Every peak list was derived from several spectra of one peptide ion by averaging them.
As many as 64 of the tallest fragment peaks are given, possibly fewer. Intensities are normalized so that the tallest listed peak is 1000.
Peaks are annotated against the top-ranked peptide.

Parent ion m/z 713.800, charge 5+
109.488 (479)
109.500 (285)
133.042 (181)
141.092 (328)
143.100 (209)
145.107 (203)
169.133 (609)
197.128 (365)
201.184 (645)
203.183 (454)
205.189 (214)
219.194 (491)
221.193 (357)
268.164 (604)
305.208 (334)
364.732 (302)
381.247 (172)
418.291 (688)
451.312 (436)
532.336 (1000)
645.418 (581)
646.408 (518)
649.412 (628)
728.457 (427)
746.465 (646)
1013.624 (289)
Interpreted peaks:
y1: 451.312
y3: 649.412
b1: 418.291
b2: 532.336
b3: 645.418
b4: 746.465
b7: 1013.624
b4-H2O: 728.457
PV-CO internal: 169.133
PV internal: 197.128
PVA internal: 268.164
PVAL internal: 381.247
immonium C(cam): 133.042
intact tag: 305.208
Match: [iTRAQ8plex]-INLTPVALMEATC[Carbamidomethyl]FANTAFGGK[iTRAQ8plex]PTK[iTRAQ8plex]
How sure: 90%
Mods: an iTRAQ 8-plex tag on the N-terminus, carbamidomethylation on C13, an iTRAQ 8-plex tag on K22 and an iTRAQ 8-plex tag on K25; Formula: C139[13C]21H262N39[15N]3O44S2; Bond coverage: 7 of 24; Order not shown by the fragments: P5-A7, L8-K22, P23-T24

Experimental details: The sample material stems from Arabidopsis thaliana. Fragmentation = HCD.